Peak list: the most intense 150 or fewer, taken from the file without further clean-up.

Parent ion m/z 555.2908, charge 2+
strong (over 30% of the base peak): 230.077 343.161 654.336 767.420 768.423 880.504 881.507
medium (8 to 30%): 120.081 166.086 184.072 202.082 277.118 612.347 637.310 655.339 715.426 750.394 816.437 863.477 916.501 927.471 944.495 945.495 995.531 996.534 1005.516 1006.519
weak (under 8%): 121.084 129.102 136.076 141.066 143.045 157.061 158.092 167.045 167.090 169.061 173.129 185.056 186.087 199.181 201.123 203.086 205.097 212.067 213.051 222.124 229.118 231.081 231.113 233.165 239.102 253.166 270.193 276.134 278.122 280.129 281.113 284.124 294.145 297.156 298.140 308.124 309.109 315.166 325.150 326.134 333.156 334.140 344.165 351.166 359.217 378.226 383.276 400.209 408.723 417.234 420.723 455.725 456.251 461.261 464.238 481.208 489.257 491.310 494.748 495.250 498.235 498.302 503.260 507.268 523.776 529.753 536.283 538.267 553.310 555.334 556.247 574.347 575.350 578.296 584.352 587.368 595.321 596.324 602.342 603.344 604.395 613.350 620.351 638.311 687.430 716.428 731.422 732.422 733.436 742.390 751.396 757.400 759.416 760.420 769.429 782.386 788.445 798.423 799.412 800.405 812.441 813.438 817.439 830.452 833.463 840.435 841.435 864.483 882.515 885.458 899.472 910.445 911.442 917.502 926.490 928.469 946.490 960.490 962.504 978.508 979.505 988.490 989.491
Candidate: NDLLRFGQF
Confidence: 99%
Modified residues: none | Chemical formula: C51H76N14O14 | Matched intensity: 79% | Bonds covered: 8 of 8 | Protein match: WD repeat and FYVE domain-containing protein 3 (WDFY3, Q8IZQ1) | Position in protein: 1581-1589 | Observed mass: 1108.567 Da | Residues the ladder does not order: none
Ion assignments:
m/z 767.420: y6
m/z 880.504: y7
m/z 230.077: b2
m/z 654.336: y5
m/z 768.423: y6 isotope
m/z 343.161: b3
m/z 881.507: y7 isotope
m/z 944.495: b8
m/z 166.086: y1
m/z 120.081: immonium F
m/z 202.082: a2
m/z 750.394: y6-NH3
m/z 612.347: b5
m/z 995.531: y8
m/z 816.437: b7
m/z 655.339: y5 isotope
m/z 637.310: y5-NH3
m/z 945.495: b8 isotope
m/z 277.118: y2-NH3
m/z 916.501: a8
m/z 996.534: y8 isotope
m/z 863.477: y7-NH3
m/z 927.471: b8-NH3
m/z 276.134: y2-H2O
m/z 751.396: y6-NH3 isotope
m/z 333.156: y3-H2O
m/z 326.134: b3-NH3
m/z 759.416: b6
m/z 186.087: internal GQ
m/z 613.350: b5 isotope
m/z 334.140: y3-NH3
m/z 817.439: b7 isotope
m/z 638.311: y5-NH3 isotope
m/z 201.123: internal DL-CO
m/z 864.483: y7-NH3 isotope
m/z 212.067: b2-H2O
m/z 595.321: b5-NH3
m/z 344.165: b3 isotope
m/z 489.257: internal RFGQ
m/z 799.412: b7-NH3
m/z 731.422: a6
m/z 481.208: y4-NH3
m/z 325.150: b3-H2O
m/z 978.508: y8-NH3
m/z 213.051: b2-NH3
m/z 315.166: a3
m/z 294.145: y2
m/z 917.502: a8 isotope
m/z 928.469: b8-NH3 isotope
m/z 498.235: y4
m/z 383.276: internal LLR
m/z 231.081: b2 isotope
m/z 205.097: internal FG
m/z 882.515: y7 2nd isotope
m/z 351.166: y3
m/z 167.090: y1 isotope
m/z 769.429: y6 2nd isotope
m/z 926.490: b8-H2O
m/z 788.445: a7
m/z 400.209: b7-NH3²⁺
m/z 584.352: a5
m/z 798.423: b7-H2O
m/z 760.420: b6 isotope
m/z 229.118: internal DL
m/z 498.302: internal DLLR
m/z 464.238: b8-NH3²⁺
m/z 742.390: b6-NH3
m/z 979.505: y8-NH3 isotope
m/z 596.324: b5-NH3 isotope
m/z 121.084: immonium F isotope
m/z 203.086: a2 isotope
m/z 732.422: a6 isotope
m/z 270.193: internal LR
m/z 278.122: y2-NH3 isotope
m/z 408.723: b7²⁺
m/z 158.092: internal GQ-CO

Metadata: The sample comes from Homo sapiens. The sample: extract: HLA-I bound peptides (immunoprecipitation). Take into account that no protease digestion was applied to these peptides. Instrument = Orbitrap Fusion Lumos; fragmentation = HCD.